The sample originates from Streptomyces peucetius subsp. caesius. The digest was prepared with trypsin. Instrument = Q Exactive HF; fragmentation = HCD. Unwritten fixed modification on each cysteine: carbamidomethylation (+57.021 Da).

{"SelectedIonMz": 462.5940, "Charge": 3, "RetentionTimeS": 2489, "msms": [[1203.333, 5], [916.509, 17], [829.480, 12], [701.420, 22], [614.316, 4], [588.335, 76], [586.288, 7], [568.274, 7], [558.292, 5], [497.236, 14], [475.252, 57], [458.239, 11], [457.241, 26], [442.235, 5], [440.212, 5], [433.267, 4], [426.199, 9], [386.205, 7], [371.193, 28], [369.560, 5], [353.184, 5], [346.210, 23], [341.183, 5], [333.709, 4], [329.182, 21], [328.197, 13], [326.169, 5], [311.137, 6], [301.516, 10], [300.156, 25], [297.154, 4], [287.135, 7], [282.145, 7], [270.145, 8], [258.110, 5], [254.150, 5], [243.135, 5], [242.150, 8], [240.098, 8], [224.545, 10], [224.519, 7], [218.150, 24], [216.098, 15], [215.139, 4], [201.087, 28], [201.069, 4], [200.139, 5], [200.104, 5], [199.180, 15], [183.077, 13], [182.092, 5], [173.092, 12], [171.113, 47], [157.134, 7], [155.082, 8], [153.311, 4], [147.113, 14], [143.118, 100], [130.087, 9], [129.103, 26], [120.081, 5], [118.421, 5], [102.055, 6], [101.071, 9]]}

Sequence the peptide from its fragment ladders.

The precursor m/z of 462.5940 at charge 3+ translates to a neutral mass of 1384.760 Da.

With water plus a proton (19.018) as the starting point, the y ladder from the C-terminus reads:
y1 147.113: +128.095 = K
y2 218.150: +71.037 = A
y3 346.210: +128.060 = Q
y4 475.252: +129.042 = E
y5 588.335: +113.083 = L/I
y6 701.420: +113.085 = L/I
y(n) 829.480: +128.060 = a gap (could be Q, or A + G, in either order)
y(n) 916.509: +87.029 = S
Beyond the last y ion, up to the whole peptide (MH+): 469.26 = an unresolved gap

b ions: N-terminus first, starting mass one proton (1.007):
b2 171.113: +170.106 = a gap (could be A + V, or G + L/I, in either order)
b3 300.156: +129.043 = E
b4 371.193: +71.037 = A
b(n) 614.316: +243.123 = a gap (could be D + K, or R + S, in either order)

The complement of y 916.509 lies 99.07 from b 371.193: V
The complement of y 829.480 lies 57.02 from b 614.316: G
The complement of y 701.420 lies 71.04 from b 614.316: A

Sequence with mass gaps: [gap 170.106]EAVSGALLEQAK. Any L could be I.

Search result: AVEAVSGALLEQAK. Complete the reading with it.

170.106 Da is AV, whose residues add up to 170.106.
The peptide's calculated mass is 1384.756 Da.

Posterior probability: 0.99
Peak assignments: y1 147.11, y2 218.15, y3 346.21, y4 475.25, y5 588.34, y6 701.42, y8 829.48, y9 916.51, b2 171.11, b3 300.16, b4 371.19, b7 614.32, y1-H2O 129.10, y1-NH3 130.09, y2-H2O 200.14, y3-H2O 328.20, y3-NH3 329.18, y4-H2O 457.24, b3-H2O 282.15, b4-H2O 353.18, a2 143.12, EA-CO internal 173.09, EA-H2O internal 183.08, QA internal 200.10, EA internal 201.09, LE-CO internal 215.14, SGA internal 216.10, EQ-H2O internal 240.10, GAL internal 242.15, LE internal 243.14, EQ internal 258.11, imm Q 101.07, imm E 102.06